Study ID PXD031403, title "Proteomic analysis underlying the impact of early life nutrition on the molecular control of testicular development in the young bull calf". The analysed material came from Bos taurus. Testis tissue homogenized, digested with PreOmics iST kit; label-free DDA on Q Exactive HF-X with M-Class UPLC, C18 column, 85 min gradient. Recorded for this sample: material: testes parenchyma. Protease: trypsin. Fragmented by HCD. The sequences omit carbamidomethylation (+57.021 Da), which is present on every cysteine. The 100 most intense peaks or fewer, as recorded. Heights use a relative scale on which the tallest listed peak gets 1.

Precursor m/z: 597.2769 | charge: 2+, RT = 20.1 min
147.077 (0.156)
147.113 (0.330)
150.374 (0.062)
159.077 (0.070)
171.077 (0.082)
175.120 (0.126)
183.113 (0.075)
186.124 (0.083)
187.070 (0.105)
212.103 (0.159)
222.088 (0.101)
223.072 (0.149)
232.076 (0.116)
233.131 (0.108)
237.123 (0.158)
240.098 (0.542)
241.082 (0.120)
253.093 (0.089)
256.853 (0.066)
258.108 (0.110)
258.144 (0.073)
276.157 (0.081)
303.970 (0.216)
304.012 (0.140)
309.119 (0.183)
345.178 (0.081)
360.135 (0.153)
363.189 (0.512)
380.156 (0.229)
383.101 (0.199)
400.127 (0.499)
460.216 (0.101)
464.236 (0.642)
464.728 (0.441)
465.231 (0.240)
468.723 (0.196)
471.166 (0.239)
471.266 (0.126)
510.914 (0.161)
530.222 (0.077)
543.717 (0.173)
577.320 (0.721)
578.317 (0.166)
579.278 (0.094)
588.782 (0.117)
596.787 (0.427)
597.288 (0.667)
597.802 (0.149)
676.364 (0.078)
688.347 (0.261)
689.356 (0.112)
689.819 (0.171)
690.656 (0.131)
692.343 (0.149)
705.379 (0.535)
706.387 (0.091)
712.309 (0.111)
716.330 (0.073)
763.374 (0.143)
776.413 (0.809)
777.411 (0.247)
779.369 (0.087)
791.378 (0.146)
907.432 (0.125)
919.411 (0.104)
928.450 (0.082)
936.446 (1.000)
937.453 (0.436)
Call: EQCAQLTSEK
Certainty: confident
Mods: only the fixed ones | Monoisotopic mass: 1192.5394 Da | Backbone bonds with an ion: 8 of 9 | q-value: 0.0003 | Protein match: Golgin A4 (GOLGA4, A0A3Q1N365) | Position in protein: 356-365 | Organism: Bos taurus | Measured neutral mass: 1192.539 Da
What each peak is:
147.113,y1
232.076,CA internal
240.098,b2-H2O
241.082,b2-NH3
258.108,b2
258.144,y2-H2O
276.157,y2
345.178,y3-H2O
360.135,QCA internal
363.189,y3
400.127,b3-H2O
460.216,y8-NH3++
464.236,y4
468.723,y8++
471.166,b4-H2O
577.320,y5
688.347,y6-NH3
689.356,y6-NH3 iso1
705.379,y6
706.387,y6 iso1
712.309,b6-H2O
776.413,y7
777.411,y7 iso1
919.411,y8-NH3
936.446,y8
937.453,y8 iso1